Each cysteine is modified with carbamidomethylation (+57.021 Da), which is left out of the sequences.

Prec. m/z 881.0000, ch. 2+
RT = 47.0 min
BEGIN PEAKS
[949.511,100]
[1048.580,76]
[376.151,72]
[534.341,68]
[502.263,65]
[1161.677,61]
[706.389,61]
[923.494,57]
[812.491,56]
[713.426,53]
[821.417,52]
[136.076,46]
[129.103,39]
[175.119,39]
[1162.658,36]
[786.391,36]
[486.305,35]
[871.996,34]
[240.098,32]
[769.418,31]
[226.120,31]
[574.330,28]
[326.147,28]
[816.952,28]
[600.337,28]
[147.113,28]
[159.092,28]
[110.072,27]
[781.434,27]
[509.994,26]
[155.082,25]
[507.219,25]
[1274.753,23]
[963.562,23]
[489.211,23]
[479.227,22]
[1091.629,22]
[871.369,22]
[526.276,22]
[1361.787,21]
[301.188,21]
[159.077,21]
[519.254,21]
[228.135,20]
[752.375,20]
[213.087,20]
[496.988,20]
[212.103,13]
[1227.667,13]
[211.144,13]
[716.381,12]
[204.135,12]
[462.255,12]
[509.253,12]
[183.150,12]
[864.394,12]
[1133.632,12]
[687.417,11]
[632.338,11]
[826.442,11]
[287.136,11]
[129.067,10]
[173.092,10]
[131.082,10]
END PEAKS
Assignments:
175.119 → y1
534.341 → y4
706.389 → y6
821.417 → y7
949.511 → y8
1048.580 → y9
1161.677 → y10
1274.753 → y11
1361.787 → y12
781.434 → y14++
816.952 → y15++
600.337 → b6
713.426 → b7
812.491 → b8
1227.667 → b12
632.338 → y5-NH3
871.996 → precursor-H2O++
Best candidate: KAAESLLVKDGDFLVR (99%)
Modifications: none; Chemical formula: C79H133N21O24; Precursor error: +1.3 ppm; Cleavages seen: 11 of 15; Protein: SHC-transforming protein 4 (SHC4, Q6S5L8); Residues: 534-549; Measured neutral mass: 1759.985 Da; Residues the ladder does not order: A3-E4, G11-D12, F13-V15

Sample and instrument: The analysed material came from Homo sapiens. The digest was prepared with trypsin. Fragmentation type: HCD.